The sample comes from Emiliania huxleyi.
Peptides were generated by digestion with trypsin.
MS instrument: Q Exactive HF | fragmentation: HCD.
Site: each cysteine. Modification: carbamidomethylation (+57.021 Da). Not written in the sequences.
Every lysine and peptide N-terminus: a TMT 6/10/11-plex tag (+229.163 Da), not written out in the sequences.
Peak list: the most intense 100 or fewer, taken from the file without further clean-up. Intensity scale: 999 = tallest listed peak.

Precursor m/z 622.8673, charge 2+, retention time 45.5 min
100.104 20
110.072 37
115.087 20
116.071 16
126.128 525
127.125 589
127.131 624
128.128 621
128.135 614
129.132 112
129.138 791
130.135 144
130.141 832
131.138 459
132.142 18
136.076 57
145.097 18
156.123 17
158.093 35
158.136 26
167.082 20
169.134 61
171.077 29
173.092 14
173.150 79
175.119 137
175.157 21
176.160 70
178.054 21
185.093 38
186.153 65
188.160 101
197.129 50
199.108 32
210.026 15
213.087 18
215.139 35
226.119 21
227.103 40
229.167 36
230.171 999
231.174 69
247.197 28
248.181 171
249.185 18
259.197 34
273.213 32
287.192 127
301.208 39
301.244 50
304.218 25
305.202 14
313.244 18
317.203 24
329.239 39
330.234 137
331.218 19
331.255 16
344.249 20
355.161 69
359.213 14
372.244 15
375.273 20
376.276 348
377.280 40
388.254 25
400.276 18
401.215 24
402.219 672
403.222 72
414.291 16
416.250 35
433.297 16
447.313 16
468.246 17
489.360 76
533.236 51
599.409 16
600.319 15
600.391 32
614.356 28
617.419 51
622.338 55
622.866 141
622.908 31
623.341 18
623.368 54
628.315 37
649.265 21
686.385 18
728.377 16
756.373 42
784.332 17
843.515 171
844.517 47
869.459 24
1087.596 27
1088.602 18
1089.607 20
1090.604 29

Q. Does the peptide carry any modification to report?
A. No reportable modification.

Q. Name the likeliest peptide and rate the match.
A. GDPEQIK [0.95]

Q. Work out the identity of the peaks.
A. 376.276 y1+, 489.360 y2+, 617.419 y3+, 843.515 y5+, 287.192 b1+, 402.219 b2+, 628.315 b4+, 756.373 b5+, 869.459 b6+, 599.409 y3-H2O+, 600.391 y3-NH3+, 259.197 a1+, 600.319 a4+, 728.377 a5+, 614.356 precursor-NH3++, 622.866 precursor++, 355.161 internal-PEQ, 468.246 internal-PEQI, 230.171 tag ion, 126.128 tag reporter, 127.125 tag reporter, 127.131 tag reporter, 128.128 tag reporter, 128.135 tag reporter, 129.132 tag reporter, 129.138 tag reporter, 130.135 tag reporter, 130.141 tag reporter, 131.138 tag reporter, 132.142 tag reporter isotope, 231.174 tag ion isotope, 377.280 y1+ isotope, 403.222 b2+ isotope, 623.368 precursor++ isotope, 844.517 y5+ isotope

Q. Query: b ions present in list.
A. b1, b2, b4, b5 and b6.

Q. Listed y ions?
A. y1, y2, y3 and y5.

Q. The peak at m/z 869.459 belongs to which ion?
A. m/z 869.459 is assigned as b6+, that is, the first 6 residues (GDPEQI), charge 1+.

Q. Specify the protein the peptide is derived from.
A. Vacuolar protein sorting protein 31B (VPS31B, R1FRW3), residues 133 to 139; the same sequence is also encoded elsewhere (other genes: 1).